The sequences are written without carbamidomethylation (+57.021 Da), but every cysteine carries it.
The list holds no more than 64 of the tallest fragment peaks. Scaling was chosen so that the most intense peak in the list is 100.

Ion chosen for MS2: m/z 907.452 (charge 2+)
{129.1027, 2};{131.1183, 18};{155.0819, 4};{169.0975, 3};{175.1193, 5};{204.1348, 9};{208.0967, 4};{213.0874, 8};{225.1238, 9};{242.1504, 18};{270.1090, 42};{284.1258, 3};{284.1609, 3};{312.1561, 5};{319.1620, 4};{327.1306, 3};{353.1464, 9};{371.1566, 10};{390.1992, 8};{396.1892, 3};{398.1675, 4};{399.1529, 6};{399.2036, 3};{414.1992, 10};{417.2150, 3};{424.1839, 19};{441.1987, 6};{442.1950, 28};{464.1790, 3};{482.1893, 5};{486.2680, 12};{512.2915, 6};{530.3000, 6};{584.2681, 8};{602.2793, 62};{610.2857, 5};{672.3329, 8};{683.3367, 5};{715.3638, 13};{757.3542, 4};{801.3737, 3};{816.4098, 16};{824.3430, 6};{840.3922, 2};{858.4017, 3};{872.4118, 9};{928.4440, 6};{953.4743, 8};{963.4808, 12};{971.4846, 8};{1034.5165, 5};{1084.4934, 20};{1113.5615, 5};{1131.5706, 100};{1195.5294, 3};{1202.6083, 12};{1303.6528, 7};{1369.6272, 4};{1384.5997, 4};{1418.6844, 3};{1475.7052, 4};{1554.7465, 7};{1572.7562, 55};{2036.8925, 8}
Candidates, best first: {"LQPGDTAPAFTLPDADGK": "firm, 99%"}
Modified residues: none
Molecular formula: C80H124N20O28
Share of listed intensity explained: 69%
Bond coverage: 14 of 17
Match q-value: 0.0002
From protein: thioredoxin-dependent peroxiredoxin (bcp2, A0ABY3Z5G8)
Location: 5-22
Precursor neutral mass: 1812.889 Da
Peak identities:
- y_11, 1131.57
- y_6, 602.28
- y_16, 1572.76
- int PGD, 270.11
- int PGDTA, 442.20
- b_2, 242.15
- y_8, 816.41
- y_7, 715.36
- y_9, 963.48
- y_12, 1202.61
- int PGDT, 371.16
- b_2-17, 225.12
- y_2, 204.13
- y_4, 390.20
- int PD, 213.09
- y_6-18, 584.27
- y_13, 1303.65
- y_16-18, 1554.75
- int PAFTL, 530.30
- int PDAD, 399.15
- y_11-18, 1113.56
- b_7, 683.34
- y_10, 1034.52
- y_15, 1475.71
- int QPGD, 398.17
- int PG, 155.08
- y_3, 319.16
- int AP, 169.10
- int PAFT, 417.22
- y_14, 1418.68
- int PDA, 284.13
- y_1-18, 129.10

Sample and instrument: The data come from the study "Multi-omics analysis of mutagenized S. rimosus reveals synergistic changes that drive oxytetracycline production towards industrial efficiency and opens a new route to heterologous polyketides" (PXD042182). The sample was prepared from Streptomyces rimosus subsp. rimosus. Sample conditions: material: cells. Peptides were generated by digestion with trypsin. Acquisition instrument: Q Exactive HF. These are deconvoluted peaks, so an ion of higher charge, the precursor included, can appear at its 1+ m/z.